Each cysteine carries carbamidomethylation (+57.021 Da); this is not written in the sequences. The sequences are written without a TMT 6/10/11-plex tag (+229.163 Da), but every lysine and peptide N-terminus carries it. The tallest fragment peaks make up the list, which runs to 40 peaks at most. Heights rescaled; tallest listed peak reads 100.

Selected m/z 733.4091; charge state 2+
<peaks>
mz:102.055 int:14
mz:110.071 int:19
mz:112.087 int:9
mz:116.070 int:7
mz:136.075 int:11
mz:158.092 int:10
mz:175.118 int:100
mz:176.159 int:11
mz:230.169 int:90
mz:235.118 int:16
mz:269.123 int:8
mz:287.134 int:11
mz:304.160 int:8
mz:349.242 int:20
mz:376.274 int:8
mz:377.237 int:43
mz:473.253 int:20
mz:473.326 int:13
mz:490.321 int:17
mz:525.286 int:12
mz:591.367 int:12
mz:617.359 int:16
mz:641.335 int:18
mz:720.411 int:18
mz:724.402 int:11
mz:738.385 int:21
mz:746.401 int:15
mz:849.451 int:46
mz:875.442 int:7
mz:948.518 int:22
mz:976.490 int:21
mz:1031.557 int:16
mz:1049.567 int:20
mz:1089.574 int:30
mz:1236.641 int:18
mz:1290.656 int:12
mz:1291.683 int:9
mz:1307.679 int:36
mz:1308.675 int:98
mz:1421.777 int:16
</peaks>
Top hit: FLTEEVTIER
Confidence in the match: confident
Mass error: +0.6 ppm
Intensity explained: 62%
Cleavages seen: 9 of 9
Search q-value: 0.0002
Measured neutral mass: 1464.804 Da
Residues whose order the peaks leave open: none
Labelled peaks:
immonium E: 102.055
immonium R-NH3: 112.087
y1-NH3+: 158.092
y1+: 175.118
intact tag: 230.169
y2-NH3+: 287.134
y2+: 304.160
a1+: 349.242
b1+: 377.237
b2+: 490.321
b3+: 591.367
y5+: 617.359
b4+: 720.411
precursor-H2O++: 724.402
y6+: 746.401
b5+: 849.451
y7+: 875.442
b6+: 948.518
y8+: 976.490
b7-H2O+: 1031.557
b7+: 1049.567
y9+: 1089.574
b9+: 1291.683

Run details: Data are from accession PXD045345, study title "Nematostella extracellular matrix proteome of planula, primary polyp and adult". Sample organism: Nematostella vectensis. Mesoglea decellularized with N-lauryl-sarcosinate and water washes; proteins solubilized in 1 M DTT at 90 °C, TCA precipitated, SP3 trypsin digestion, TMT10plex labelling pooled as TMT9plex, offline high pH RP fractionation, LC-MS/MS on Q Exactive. Recorded for this sample: material: decellularized mesoglea (extracellular matrix). Proteolysis: trypsin. Run on Q Exactive.